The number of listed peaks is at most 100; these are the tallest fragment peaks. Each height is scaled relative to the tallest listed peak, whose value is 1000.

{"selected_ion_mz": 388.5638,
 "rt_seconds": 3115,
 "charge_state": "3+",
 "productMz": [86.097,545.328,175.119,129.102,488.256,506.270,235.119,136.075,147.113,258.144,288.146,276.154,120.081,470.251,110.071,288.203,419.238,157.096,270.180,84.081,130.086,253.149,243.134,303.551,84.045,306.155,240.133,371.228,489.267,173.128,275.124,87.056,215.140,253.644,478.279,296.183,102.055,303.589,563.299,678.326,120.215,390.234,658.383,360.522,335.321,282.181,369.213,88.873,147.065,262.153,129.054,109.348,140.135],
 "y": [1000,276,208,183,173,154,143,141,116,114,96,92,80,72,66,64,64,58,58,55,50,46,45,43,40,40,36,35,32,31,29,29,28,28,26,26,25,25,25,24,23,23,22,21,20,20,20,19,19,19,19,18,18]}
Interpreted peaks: 147.11 [y1 +K] | 276.15 [y2 +E] | 545.33 [y5 +GVL] | 235.12 [b2 +HP] | 306.16 [b3 +A] | 419.24 [b4 +L] | 506.27 [b5 +S] | 129.10 [y1-H2O] | 130.09 [y1-NH3] | 258.14 [y2-H2O] | 371.23 [y3-H2O] | 288.15 [b3-H2O] | 488.26 [b5-H2O] | 478.28 [a5] | 157.10 [int. GV] | 215.14 [int. LE-CO] | 243.13 [int. LE] | 270.18 [int. IGV] | 282.18 [int. PAL] | 369.21 [int. PALS] | 84.05 [imm. E-H2O] | 84.08 [imm. K-NH3] | 86.10 [imm. L/I] | 102.06 [imm. E] | 110.07 [imm. H]
Match: HPALSIGVLEK
Match probability: 99%
Precursor mass error: -1.2 ppm
Share of listed intensity explained: 72%
Bonds covered: 7 of 10
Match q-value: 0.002
Taxon: Bos taurus
Observed mass: 1162.670 Da

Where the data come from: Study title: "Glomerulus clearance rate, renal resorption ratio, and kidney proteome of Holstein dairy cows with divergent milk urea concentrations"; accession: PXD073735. The sample comes from Bos taurus. The sample: strain: German Holstein; material: kidney cortex and medulla; medium: total mixed ration, 15% crude protein. Digestion: trypsin. Instrument of acquisition: Q Exactive HF.